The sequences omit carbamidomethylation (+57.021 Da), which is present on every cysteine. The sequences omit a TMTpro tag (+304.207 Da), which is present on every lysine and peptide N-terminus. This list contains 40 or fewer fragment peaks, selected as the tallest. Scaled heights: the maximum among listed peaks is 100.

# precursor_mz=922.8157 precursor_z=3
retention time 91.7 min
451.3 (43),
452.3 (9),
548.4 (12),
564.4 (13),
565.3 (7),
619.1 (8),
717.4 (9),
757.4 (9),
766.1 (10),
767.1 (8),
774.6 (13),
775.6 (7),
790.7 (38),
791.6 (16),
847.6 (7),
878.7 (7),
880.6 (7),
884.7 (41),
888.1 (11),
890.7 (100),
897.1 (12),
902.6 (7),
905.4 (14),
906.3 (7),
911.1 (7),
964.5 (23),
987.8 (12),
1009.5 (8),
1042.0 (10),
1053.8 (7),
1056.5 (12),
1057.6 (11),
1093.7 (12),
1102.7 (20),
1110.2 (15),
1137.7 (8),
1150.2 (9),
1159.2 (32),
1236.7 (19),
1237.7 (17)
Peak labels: y1 451.3; y1 isotope 452.3; y2 564.4; b8++ 619.1; b4 717.4; y11++ 766.1; y4 774.6; y4 isotope 775.6; b12++ 790.7; b5 880.6; b6 1009.5; y6 1056.5; b7 1137.7; b8 1236.7; b8 isotope 1237.7
Call: AIDIYEQVGTNAMDS(ph)PLLK
Estimated confidence: very likely, 95%
Calculated monoisotopic mass: 2765.4208 Da
Precursor error: +1.6 ppm
Intensity explained: 35%
Backbone bonds with an ion: 10 of 18
Protein match: Alpha-soluble NSF attachment protein (NAPA, P54920)
Position in protein: 181-199
Taxon: Homo sapiens
Neutral mass: 2765.425 Da
Stretches of unproven order: A1-I4, G9-A12, D14-S15, P16-L17

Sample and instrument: The sample was prepared from Homo sapiens. For digestion, trypsin was used. Acquired on Orbitrap Eclipse with CID. Fragment m/z values are accurate only to about 0.5.